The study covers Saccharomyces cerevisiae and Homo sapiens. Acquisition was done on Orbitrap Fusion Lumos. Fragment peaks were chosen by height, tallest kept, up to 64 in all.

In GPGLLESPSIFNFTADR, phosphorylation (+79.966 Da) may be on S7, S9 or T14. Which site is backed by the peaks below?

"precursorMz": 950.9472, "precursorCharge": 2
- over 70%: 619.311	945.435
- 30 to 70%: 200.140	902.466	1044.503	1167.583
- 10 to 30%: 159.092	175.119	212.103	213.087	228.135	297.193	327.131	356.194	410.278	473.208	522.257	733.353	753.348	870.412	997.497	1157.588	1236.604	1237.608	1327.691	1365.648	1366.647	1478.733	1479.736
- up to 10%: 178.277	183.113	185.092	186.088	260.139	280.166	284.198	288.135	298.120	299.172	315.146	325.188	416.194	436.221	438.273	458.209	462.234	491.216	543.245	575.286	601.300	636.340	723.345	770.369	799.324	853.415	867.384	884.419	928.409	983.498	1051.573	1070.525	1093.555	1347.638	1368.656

Modification site S7, peptide GPGLLES(+79.97)PSIFNFTADR. For y9 at 1070.525 and y10 at 1167.583, S7 gives a match and placement on S9 gives none. S7, not T14, is consistent with y7 at 870.412, y9 at 1070.525 and y10 at 1167.583.

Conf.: very strong
Fragment assignments: y1 at 175.119 | b3 at 212.103 | a4 at 297.193 | b4 at 325.188 | a5 at 410.278 | b5 at 438.273 | y4 at 462.234 | y10-18(2+) at 575.286 | b7-98 at 636.340 | y6 at 723.345 | y7 at 870.412 | y8 at 983.498 | y9 at 1070.525 | y10 at 1167.583 | y11-98 at 1236.604 | y11-98+i at 1237.608 | y12-98 at 1365.648 | y12-98+i at 1366.647 | y13-98 at 1478.733 | y13-98+i at 1479.736